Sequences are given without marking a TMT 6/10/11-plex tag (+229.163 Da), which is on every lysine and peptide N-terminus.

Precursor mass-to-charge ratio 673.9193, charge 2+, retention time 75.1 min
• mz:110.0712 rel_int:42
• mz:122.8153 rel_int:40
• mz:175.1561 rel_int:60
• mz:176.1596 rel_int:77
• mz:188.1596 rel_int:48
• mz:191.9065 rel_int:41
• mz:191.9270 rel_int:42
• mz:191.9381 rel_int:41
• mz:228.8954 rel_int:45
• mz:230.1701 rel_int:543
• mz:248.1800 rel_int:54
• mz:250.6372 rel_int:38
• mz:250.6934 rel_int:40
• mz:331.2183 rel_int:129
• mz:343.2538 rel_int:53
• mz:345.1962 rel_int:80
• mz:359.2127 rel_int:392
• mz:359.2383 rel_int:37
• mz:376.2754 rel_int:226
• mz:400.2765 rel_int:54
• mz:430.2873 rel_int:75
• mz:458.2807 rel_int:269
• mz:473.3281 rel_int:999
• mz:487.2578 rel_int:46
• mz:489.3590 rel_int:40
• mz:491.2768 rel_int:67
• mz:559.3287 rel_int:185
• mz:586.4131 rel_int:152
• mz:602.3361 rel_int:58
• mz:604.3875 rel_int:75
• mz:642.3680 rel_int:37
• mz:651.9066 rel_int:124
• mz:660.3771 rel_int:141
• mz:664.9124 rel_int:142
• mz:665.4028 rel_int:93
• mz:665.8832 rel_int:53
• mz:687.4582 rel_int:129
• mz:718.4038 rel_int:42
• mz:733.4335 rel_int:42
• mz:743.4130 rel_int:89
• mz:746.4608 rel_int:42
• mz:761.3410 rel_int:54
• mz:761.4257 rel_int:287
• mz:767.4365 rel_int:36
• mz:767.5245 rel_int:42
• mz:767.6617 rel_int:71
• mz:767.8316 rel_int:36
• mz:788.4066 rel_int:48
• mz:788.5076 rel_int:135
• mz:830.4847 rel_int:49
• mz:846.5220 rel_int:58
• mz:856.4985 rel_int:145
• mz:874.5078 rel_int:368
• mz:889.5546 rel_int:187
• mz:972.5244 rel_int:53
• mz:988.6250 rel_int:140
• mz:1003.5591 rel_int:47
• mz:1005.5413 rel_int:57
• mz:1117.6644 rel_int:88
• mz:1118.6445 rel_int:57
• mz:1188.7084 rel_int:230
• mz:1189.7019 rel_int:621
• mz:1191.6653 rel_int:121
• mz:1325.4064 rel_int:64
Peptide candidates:
* EVTTTLPK | high
PTMs: only the fixed ones | Bond coverage: 7 of 7 | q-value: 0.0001 | Measured neutral mass: 1345.824 Da | Order taken from the database: none
Peak identities:
m/z 230.1701: cleaved tag
m/z 331.2183: a1
m/z 359.2127: b1
m/z 376.2754: y1
m/z 430.2873: a2
m/z 458.2807: b2
m/z 473.3281: y2
m/z 559.3287: b3
m/z 586.4131: y3
m/z 642.3680: b4-H2O
m/z 660.3771: b4
m/z 664.9124: parent-H2O++
m/z 665.4028: parent-NH3++
m/z 687.4582: y4
m/z 733.4335: a5
m/z 743.4130: b5-H2O
m/z 761.4257: b5
m/z 788.5076: y5
m/z 856.4985: b6-H2O
m/z 874.5078: b6
m/z 889.5546: y6
m/z 988.6250: y7

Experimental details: The sample was sourced from Lacticaseibacillus rhamnosus. Conditions of this sample: strain: BS-Pro-8 (KCTC 15876BP); material: bacterial vesicles (extracellular vesicles and cell-derived vesicles, pooled); method: TMT 6-plex, nano-LC C18, Orbitrap Exploris 480; tmt channels: extracellular vesicles and cell-derived vesicles. Protease for the digest: trypsin. Precursors were fragmented using HCD.